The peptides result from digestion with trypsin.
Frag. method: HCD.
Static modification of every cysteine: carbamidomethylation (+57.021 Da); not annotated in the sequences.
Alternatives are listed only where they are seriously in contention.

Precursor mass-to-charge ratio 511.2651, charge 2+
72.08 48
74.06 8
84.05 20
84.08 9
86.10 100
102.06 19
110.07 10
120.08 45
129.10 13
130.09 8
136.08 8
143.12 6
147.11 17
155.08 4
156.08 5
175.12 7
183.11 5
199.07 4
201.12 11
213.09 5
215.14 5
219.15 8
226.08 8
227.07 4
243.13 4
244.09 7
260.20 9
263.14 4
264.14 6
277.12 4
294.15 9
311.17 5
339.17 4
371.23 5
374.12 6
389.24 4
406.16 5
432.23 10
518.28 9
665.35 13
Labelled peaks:
- 147.11: y1 +K
- 260.20: y2 +L
- 389.24: y3 +E
- 518.28: y4 +E
- 665.35: y5 +F
- 244.09: b2 +EN
- 129.10: y1-H2O
- 130.09: y1-NH3
- 371.23: y3-H2O
- 226.08: b2-H2O
- 227.07: b2-NH3
- 339.17: b3-H2O
- 102.06: a1
- 215.14: internal EL-CO
- 243.13: internal EL
- 277.12: internal FE
- 406.16: internal FEE
- 84.05: E-H2O immonium
- 84.08: K-NH3 immonium
- 86.10: L/I immonium
- 120.08: F immonium
Proposed peptides:
  ENIFEELK (99%)
Modifications: none
Calculated mass: 1020.5128 Da
Intensity explained: 65%
Observed mass: 1020.516 Da
Stretches of unproven order: E1-N2